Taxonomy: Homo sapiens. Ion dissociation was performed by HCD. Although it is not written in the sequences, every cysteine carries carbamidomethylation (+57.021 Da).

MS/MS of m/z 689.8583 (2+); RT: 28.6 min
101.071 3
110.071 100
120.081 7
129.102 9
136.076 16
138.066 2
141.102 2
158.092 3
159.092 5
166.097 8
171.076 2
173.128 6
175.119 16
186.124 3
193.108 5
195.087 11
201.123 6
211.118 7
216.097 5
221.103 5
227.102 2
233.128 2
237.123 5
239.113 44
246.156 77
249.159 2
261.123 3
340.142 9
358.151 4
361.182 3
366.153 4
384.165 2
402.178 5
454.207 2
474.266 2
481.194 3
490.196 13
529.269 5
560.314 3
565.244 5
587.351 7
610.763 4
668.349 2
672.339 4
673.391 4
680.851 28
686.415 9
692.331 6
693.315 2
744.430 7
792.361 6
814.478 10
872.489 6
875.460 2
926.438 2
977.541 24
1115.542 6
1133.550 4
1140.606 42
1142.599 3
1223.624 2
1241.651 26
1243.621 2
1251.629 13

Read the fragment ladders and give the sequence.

Precursor: m/z 689.8583; charge: 2+; neutral mass: 1377.702 Da.

The y ladder begins at 19.018 (water plus a proton) and is read from the C-terminus:
y1 175.119: +156.101 = R
y2 246.156: +71.037 = A
y3 361.182: +115.026 = D
y4 474.266: +113.084 = L/I
y5 587.351: +113.085 = L/I
y6 686.415: +99.064 = V
y7 814.478: +128.063 = Q
y8 977.541: +163.063 = Y
y9 1140.606: +163.065 = Y
y10 1241.651: +101.045 = T
Interval from the last y ion to the full peptide (MH+): 137.06 = H

b series, N-terminal residue first, counted from a proton (1.007):
b2 239.113: +238.106 = possibly H + T
b3 402.178: +163.065 = Y
b4 565.244: +163.066 = Y
b6 792.361: +227.117 = possibly L/I + N, or Q + V
b 1133.550: +341.189 = a gap, not read here
Step from the last b ion to MH+ less water: 227.15 = possibly A + R, or K + V

The matched peptide reads HTYYQVLIDAR and has a calculated mass of 1377.704 Da. The steps do not tell L from I, so the letters chosen there are not shown by the ladders.

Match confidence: 0.99
Fragment annotation: 101.07 imm Q; 110.07 imm H; 136.08 imm Y; 158.09 y1-NH3; 175.12 y1; 211.12 a2; 221.10 b2-H2O; 239.11 b2; 246.16 y2; 361.18 y3; 384.17 b3-H2O; 402.18 b3; 474.27 y4; 565.24 b4; 587.35 y5; 680.85 prec-H2O 2+; 686.42 y6; 792.36 b6; 814.48 y7; 977.54 y8; 1115.54 b9-H2O; 1133.55 b9; 1140.61 y9; 1241.65 y10